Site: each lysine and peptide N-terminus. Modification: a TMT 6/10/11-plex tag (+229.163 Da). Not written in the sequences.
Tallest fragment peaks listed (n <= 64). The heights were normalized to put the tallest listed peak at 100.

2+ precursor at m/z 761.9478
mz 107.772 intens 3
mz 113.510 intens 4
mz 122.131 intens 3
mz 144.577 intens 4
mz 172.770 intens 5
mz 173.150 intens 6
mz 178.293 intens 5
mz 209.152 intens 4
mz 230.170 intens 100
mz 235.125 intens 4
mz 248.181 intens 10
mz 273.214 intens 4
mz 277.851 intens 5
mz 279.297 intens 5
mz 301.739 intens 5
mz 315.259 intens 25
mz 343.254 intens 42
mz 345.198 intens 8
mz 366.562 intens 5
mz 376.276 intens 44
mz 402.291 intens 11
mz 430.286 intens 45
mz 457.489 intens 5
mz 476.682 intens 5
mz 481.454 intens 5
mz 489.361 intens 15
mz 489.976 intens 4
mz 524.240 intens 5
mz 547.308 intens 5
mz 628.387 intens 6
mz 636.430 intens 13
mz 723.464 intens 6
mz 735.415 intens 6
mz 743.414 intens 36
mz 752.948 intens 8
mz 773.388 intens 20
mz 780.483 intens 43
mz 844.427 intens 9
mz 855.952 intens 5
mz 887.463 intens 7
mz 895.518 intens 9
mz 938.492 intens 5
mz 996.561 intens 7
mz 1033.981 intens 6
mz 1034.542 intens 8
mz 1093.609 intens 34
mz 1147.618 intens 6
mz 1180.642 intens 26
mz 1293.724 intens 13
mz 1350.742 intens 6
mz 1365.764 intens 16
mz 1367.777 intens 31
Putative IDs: {"LSPTDGSFLK": 0.99}
PTMs: only the fixed ones
Theoretical neutral mass: 1521.8808 Da
Precursor mass error: +0.1 ppm
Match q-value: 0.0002
Order not shown by the fragments: none
Ion assignments: 230.170: intact tag, 315.259: a1, 343.254: b1, 376.276: y1, 402.291: a2, 430.286: b2, 489.361: y2, 547.308: y8^2, 628.387: b4, 636.430: y3, 723.464: y4, 743.414: b5, 752.948: precursor-H2O^2, 780.483: y5, 887.463: b7, 895.518: y6, 996.561: y7, 1034.542: b8, 1093.609: y8, 1147.618: b9, 1180.642: y9

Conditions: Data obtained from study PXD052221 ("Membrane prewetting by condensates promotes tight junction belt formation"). Organism(s): Canis lupus familiaris. Sample conditions: strain: MDCK-II. Peptides were generated by digestion with trypsin. Note that the instrument was Orbitrap Fusion Lumos.